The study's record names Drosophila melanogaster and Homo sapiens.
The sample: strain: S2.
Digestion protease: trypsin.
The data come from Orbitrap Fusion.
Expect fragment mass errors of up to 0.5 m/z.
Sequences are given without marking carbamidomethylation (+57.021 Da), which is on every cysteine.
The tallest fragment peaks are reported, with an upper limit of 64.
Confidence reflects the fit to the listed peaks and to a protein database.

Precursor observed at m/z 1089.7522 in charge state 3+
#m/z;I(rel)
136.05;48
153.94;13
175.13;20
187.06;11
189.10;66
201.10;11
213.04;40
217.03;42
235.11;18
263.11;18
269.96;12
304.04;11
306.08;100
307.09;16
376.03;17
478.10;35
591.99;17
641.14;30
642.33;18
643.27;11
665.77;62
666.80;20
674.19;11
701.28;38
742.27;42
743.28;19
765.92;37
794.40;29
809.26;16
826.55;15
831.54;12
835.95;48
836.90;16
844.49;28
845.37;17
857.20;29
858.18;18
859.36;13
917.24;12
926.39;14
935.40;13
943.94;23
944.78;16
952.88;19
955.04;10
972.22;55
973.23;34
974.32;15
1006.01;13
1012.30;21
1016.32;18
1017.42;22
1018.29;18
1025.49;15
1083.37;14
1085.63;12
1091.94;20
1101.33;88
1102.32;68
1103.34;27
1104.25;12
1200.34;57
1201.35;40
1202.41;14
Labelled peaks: y1 +R 175.13, y2 +M 306.08, y4 +GD 478.10, y5 +Y 641.14, y6 +T 742.27, y7 +D 857.20, y8 +D 972.22, y9 +E 1101.33, y10 +V 1200.34, b2 +SE 217.03, b16^2 809.26, b19^2 +EGT 952.88, b19-H2O^2 943.94, b20-H2O^2 1025.49, a2 189.10, imm(Y) 136.05, y6 M+1 743.28, y7 M+1 858.18, y8 M+1 973.23, y9 M+1 1102.32, y10 M+1 1201.35
Hits:
1. SEPDYSEDHGDAAGDAEGTYVEDDTYGDMR - very strong
Modifications: none | Chemical formula: C133H187N35O60S | Calculated mass: 3266.2378 Da | Mass error: -0.9 ppm | Matched intensity: 51% | Bonds covered: 12 of 29 | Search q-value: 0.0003 | Observed mass: 3266.235 Da